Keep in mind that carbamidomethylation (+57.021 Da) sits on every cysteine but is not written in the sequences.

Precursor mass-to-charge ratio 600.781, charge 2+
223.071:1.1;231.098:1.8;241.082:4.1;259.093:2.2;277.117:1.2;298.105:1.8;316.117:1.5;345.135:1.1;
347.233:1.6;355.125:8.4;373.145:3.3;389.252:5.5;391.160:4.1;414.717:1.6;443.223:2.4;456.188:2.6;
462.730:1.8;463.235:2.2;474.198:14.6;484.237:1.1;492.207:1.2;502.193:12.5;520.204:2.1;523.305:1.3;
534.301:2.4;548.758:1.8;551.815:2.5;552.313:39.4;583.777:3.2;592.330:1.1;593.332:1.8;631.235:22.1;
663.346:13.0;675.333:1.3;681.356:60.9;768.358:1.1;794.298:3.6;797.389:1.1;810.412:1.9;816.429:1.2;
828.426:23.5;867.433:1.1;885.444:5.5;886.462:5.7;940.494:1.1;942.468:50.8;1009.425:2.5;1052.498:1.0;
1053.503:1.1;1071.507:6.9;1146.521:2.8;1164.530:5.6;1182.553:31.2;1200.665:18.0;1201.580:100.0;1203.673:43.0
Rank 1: EEGGFEYK(+86.04)R - 90%
Modifications: hydroxyisobutyrylation on K8; Calculated mass: 1199.5459 Da; Explained intensity: 53%; Taxon: Mus musculus; Precursor neutral mass: 1199.547 Da; Residues whose order the peaks leave open: K8-R9
Fragment annotation:
- 231.098: a2
- 241.082: b2-H2O
- 259.093: b2
- 277.117: int FE
- 298.105: b3-H2O
- 316.117: b3
- 355.125: b4-H2O
- 389.252: y2
- 391.160: int EGGF
- 414.717: y5²⁺
- 443.223: y6²⁺
- 462.730: y7-H2O²⁺
- 492.207: a5
- 502.193: b5-H2O
- 520.204: b5
- 534.301: y3-H2O
- 552.313: y3
- 631.235: b6-H2O
- 663.346: y4-H2O
- 681.356: y4
- 794.298: b7-H2O
- 810.412: y5-H2O
- 828.426: y5
- 867.433: y6-H2O
- 885.444: y6
- 942.468: y7
- 1009.425: b8-NH3
- 1053.503: y8-H2O
- 1071.507: y8

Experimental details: Species: Mus musculus. Sample conditions: material: kidney. Cleaved with trypsin. Instrument | timsTOF Pro. Fragment m/z values are singly charged equivalents where a charge could be assigned, and as recorded otherwise.